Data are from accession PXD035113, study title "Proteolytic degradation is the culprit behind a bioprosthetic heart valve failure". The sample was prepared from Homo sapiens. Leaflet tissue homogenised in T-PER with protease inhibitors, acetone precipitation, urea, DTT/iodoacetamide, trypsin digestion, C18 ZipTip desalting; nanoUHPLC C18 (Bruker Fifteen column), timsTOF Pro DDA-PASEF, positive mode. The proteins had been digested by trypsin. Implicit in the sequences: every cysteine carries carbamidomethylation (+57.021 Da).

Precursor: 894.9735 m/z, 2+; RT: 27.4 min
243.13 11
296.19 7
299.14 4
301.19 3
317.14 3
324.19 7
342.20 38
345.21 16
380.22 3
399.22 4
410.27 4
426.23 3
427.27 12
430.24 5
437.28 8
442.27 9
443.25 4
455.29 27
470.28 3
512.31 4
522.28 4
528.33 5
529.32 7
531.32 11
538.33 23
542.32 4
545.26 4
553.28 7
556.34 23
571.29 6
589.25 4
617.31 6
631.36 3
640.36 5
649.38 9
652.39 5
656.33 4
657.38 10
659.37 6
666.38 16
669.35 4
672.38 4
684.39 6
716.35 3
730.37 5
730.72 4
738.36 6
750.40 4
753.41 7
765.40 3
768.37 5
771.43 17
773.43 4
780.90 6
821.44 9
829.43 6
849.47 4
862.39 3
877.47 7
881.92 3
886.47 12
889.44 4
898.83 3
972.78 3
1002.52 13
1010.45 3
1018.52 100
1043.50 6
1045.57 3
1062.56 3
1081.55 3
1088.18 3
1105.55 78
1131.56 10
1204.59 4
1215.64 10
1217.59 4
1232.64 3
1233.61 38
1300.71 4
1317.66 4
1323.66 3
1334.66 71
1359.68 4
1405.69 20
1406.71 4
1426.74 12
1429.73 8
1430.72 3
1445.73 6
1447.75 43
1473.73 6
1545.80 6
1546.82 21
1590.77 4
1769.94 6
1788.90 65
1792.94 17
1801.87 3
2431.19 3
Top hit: EIVLTQSPDFQSVTPK
Confidence in the match: near certain
Could also be: none found
PTMs: none
Chemical formula: C80H129N19O27
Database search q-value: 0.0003
Termini: one end was not made by the enzyme
Fragment ions: 345.21 [y3] | 531.32 [y5] | 659.37 [y6] | 1018.52 [y9] | 1105.55 [y10] | 553.28 [y10^2] | 1233.61 [y11] | 617.31 [y11^2] | 1334.66 [y12] | 1447.75 [y13] | 1546.82 [y14] | 243.13 [b2] | 342.20 [b3] | 455.29 [b4] | 556.34 [b5] | 684.39 [b6] | 771.43 [b7] | 1545.80 [b14] | 1429.73 [y13-H2O] | 1430.72 [y13-NH3] | 765.40 [y14-NH3^2] | 821.44 [y15-H2O^2] | 324.19 [b3-H2O] | 437.28 [b4-H2O] | 538.33 [b5-H2O] | 666.38 [b6-H2O] | 753.41 [b7-H2O] | 1426.74 [b13-H2O] | 886.47 [p-NH3^2] | 299.14 [int. TQS-H2O] | 317.14 [int. TQS] | 442.27 [int. VLTQ]